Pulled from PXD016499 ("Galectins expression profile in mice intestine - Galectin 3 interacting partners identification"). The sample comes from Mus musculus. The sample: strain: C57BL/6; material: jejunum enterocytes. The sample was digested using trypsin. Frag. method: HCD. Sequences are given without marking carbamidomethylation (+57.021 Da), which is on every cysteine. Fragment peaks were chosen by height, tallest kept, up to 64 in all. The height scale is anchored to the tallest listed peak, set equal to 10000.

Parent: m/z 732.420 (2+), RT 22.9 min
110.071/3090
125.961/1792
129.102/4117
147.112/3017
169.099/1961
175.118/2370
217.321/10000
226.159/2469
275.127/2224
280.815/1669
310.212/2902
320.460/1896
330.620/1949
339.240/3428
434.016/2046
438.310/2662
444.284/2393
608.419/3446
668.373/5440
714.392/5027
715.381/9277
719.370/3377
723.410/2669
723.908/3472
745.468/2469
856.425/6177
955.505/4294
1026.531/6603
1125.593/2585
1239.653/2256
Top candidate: KPLVAVHSNVSGQK - very high, 99%
Elemental formula: C64H110N20O19
Intensity explained: 58%
Bonds covered: 8 of 13
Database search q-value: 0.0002
Protein match: Malonyl-CoA-acyl carrier protein transacylase, mitochondrial (Mcat, Q8R3F5)
Location: 290-303
Taxon: Mus musculus
Neutral mass: 1462.825 Da
Residues the ladder does not order: S8-Q13
Explained peaks: {"immonium H": 110.071, "y(1)-H2O": 129.102, "y(1)": 147.112, "b(2)": 226.159, "int. PLV": 310.212, "b(3)": 339.240, "b(4)": 438.310, "b(6)": 608.419, "y(13)++": 668.373, "y(7)": 719.370, "precursor-H2O++": 723.410, "precursor-NH3++": 723.908, "b(7)": 745.468, "y(8)": 856.425, "y(9)": 955.505, "y(10)": 1026.531, "y(11)": 1125.593}